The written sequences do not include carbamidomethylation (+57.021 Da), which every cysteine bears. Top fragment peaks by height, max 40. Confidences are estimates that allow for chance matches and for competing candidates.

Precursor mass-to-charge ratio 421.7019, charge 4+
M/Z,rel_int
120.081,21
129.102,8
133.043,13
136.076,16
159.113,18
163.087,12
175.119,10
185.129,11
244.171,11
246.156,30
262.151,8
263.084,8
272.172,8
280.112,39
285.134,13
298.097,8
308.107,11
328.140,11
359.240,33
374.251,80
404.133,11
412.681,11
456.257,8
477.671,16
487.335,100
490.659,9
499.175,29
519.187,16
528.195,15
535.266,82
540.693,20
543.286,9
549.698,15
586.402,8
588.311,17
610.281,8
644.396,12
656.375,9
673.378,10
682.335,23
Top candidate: [Carbamyl]-FHCPHCDTVIARK, probability 90%
Mods: carbamylation on the N-terminus
Precursor error: +0.9 ppm
Matched intensity: 41%
Bond coverage: 5 of 12
Precursor neutral mass: 1682.778 Da
Peak assignments:
Imm-F	120.081
y1-H2O	129.102
Imm-C(cam)	133.043
a1	163.087
y4++	244.171
b2	328.140
y3	374.251
y4	487.335
b7++	499.175
b8-H2O++	540.693
b8++	549.698
y5	586.402

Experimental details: This one is from Homo sapiens. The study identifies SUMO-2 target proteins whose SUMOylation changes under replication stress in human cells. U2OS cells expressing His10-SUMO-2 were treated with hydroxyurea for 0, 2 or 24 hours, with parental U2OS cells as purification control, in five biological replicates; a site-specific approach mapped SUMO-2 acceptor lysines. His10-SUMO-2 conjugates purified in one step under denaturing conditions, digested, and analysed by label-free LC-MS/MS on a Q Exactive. Sample conditions: strain: U2OS; treatment: hydroxyurea; time: 24 h; extract: His10-SUMO-2 conjugate purification (denaturing). Proteolysis was carried out with trypsin. The method of fragmentation was HCD.